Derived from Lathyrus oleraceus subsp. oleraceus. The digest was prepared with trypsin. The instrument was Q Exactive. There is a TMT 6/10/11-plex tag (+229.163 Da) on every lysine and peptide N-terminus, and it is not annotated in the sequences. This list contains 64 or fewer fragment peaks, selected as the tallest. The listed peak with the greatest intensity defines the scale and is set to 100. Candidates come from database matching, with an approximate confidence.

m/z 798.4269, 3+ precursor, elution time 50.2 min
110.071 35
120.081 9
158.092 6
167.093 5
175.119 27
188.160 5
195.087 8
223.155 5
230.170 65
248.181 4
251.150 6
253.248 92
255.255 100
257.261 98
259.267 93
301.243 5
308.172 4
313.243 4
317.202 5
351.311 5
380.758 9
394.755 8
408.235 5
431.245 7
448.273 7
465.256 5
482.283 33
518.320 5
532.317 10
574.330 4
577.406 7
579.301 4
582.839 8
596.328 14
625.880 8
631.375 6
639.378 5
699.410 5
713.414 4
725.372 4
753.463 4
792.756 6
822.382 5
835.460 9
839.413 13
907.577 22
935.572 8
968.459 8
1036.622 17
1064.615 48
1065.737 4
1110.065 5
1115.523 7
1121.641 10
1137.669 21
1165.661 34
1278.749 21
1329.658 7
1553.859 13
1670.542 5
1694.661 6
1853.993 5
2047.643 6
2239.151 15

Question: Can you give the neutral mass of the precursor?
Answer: Using (m/z − 1.00728) × 3, the mass is 2392.259 Da.

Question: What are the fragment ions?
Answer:
  110.071 H immonium
  120.081 F immonium
  158.092 y1-NH3
  175.119 y1
  230.170 whole tag
  308.172 int(GHI)
  317.202 b1
  394.755 b3²⁺
  408.235 y3-NH3
  431.245 b2
  465.256 y4-NH3
  482.283 y4
  574.330 b6-H2O²⁺
  579.301 y5-NH3
  596.328 y5
  713.414 b8²⁺
  725.372 y6
  792.756 precursor-NH3³⁺
  822.382 y7-NH3
  839.413 y7
  907.577 a4
  935.572 b4
  968.459 y8
  1036.622 a5
  1064.615 b5
  1115.523 y9
  1137.669 a6
  1165.661 b6
  1278.749 b7
  1329.658 y11

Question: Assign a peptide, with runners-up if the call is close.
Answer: SNKFQ(+0.98)TLFENENGHIR 98%

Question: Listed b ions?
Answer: b1, b2, b3, b4, b5, b6, b7 and b8.

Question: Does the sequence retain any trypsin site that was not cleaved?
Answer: Cleavage was missed after K3, for a total of 1.

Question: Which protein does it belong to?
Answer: Vicilin (P13918, Pisum sativum), residues 40 to 55 (shared; other genes: 4).